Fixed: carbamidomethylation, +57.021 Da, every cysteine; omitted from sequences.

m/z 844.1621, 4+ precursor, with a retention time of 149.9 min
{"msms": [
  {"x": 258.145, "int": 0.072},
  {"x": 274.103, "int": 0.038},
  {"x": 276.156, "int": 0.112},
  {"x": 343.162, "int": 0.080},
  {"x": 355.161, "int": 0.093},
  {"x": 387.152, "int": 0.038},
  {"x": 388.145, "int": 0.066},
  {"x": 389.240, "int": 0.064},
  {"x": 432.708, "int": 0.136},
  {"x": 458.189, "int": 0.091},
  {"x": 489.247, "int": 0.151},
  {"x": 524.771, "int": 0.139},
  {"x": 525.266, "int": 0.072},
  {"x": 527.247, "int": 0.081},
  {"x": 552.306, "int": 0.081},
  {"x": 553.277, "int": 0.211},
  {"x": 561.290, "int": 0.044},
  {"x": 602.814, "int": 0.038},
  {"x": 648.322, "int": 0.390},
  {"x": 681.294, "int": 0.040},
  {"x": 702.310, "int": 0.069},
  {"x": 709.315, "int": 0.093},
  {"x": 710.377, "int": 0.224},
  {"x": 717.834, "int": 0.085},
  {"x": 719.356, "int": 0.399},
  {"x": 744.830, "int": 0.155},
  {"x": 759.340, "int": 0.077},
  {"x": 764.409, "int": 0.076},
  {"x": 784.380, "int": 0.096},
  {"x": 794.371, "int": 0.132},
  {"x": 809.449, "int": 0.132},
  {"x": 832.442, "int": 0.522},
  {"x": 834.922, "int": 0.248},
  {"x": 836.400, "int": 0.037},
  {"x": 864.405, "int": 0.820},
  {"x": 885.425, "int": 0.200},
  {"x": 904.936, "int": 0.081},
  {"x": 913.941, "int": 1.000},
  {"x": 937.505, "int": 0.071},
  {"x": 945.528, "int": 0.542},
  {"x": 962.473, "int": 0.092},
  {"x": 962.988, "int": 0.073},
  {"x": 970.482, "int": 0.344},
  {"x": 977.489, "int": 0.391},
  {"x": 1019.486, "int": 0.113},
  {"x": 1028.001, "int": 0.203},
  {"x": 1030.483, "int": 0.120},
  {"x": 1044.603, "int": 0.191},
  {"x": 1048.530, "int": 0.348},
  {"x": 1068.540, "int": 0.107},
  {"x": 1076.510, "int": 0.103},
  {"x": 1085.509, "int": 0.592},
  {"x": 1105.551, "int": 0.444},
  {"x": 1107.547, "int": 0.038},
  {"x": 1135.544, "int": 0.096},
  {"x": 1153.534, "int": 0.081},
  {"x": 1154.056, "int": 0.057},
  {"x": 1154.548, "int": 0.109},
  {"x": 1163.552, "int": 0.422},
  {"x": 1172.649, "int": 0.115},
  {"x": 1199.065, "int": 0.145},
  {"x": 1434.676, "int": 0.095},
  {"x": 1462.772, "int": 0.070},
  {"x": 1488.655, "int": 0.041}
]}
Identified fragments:
276.156: y(2)+
389.240: y(3)+
552.306: y(4)+
710.377: y(6)+
809.449: y(7)+
937.505: y(8)+
1068.540: y(9)+
784.380: y(14)++
885.425: y(16)++
913.941: y(17)++
970.482: y(18)++
1028.001: y(19)++
1085.509: y(20)++
1163.552: y(22)++
1199.065: y(23)++
648.322: b(5)+
864.405: b(7)+
432.708: b(7)++
977.489: b(8)+
489.247: b(8)++
1048.530: b(9)+
524.771: b(9)++
1105.551: b(10)+
553.277: b(10)++
602.814: b(11)++
1434.676: b(13)+
717.834: b(13)++
1153.534: b(22)++
1076.510: b(30)+++
258.145: y(2)-H2O+
904.936: y(17)-H2O++
1019.486: y(19)-NH3++
1154.548: y(22)-H2O++
709.315: b(13)-NH3++
794.371: b(15)-NH3++
1030.483: b(20)-NH3++
343.162: internal AGVD
387.152: internal GVDD
Best hit: CIRFASEIAGVDDLGTTGRGNDMQVGTYIEK
Estimated probability: 99%
Chemical formula: C142H229N41O50S2
Matched intensity: 70%
Cleavages seen: 19 of 30
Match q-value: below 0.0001
Species: Mus musculus
Residues the ladder does not order: C1-A5, S6-E7, G18-D22, G26-T27

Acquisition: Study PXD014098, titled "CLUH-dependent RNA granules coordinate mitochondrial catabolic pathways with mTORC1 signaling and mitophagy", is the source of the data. Organism: Mus musculus. Sample conditions: material: primary hepatocytes; genotype: liver-specific Cluh knockout. Protein digestion was performed with trypsin. The mass spectrometer used was Q Exactive, with HCD as the fragmentation method.